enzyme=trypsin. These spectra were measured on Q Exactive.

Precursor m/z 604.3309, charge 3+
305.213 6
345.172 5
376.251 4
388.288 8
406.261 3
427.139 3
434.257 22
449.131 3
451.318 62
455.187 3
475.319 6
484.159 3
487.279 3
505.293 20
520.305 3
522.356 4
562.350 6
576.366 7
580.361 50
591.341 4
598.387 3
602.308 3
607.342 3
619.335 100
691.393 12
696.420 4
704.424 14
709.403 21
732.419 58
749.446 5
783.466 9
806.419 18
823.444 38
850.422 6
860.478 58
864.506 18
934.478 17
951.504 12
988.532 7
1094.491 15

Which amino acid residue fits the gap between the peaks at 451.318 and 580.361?
Observed difference: 129.043. Matching residue: glutamate (E). Residue mass: 129.043.

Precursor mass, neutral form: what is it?
Subtract 1.00728 from the m/z and multiply the result by 3: 1809.971 Da.

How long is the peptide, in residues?
It has 10 residues.

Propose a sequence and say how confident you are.
1. [TMTpro]-EANLQQNEEK[TMTpro]: 99%

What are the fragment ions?
* 305.213 = tag ion
* 406.261 = a1
* 434.257 = b1
* 451.318 = y1
* 487.279 = b2-18
* 505.293 = b2
* 562.350 = y2-18
* 580.361 = y2
* 591.341 = a3
* 602.308 = b3-17
* 619.335 = b3
* 691.393 = y3-18
* 704.424 = a4
* 709.403 = y3
* 732.419 = b4
* 806.419 = y4-17
* 823.444 = y4
* 860.478 = b5
* 934.478 = y5-17
* 951.504 = y5
* 988.532 = b6

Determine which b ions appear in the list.
b1, b2, b3, b4, b5 and b6.

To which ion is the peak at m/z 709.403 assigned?
That's y3 at m/z 709.403, in other words the last 3 residues (EEK), charge 1+.

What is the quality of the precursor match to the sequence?
Calculated m/z: 604.3312; error: -0.5 ppm.

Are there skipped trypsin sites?
No.